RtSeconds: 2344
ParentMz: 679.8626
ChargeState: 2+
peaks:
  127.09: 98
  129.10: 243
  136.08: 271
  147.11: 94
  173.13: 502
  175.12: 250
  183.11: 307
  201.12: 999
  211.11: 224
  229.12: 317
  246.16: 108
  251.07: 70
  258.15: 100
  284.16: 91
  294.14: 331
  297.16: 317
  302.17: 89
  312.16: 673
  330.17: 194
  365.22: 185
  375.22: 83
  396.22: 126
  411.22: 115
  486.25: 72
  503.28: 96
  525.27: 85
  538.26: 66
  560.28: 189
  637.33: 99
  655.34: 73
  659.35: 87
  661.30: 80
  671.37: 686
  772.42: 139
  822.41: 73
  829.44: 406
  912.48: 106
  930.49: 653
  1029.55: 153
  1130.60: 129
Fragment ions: 201.12 a2; 671.37 y6; 312.16 b3-H2O; 930.49 y9; 829.44 y8; 229.12 b2; 297.16 internal-PAQ; 129.10 y1-H2O; 211.11 b2-H2O; 330.17 b3; 1029.55 y10; 772.42 y7; 1130.60 y11; 396.22 internal-PAQV; 411.22 b4-H2O; 912.48 y9-H2O; 258.15 y2-H2O; 503.28 y4; 147.11 y1; 302.17 a3; 525.27 internal-PAQVE; 375.22 y3; 486.25 y4-NH3
Top hit: EVTVTGTPAQVEK (confidence 99%)
Theoretical neutral mass: 1357.7089 Da | Precursor mass error: +1.3 ppm | Intensity explained: 68% | Backbone bonds with an ion: 9 of 12 | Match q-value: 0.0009 | Source protein: K Homology domain-containing protein (PTSG_07967, F2UGV0) | Protein positions: 279-291 | Taxon: Salpingoeca rosetta | Observed mass: 1357.711 Da

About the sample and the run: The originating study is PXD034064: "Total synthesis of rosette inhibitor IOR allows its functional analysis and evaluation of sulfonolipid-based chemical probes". Digest: trypsin.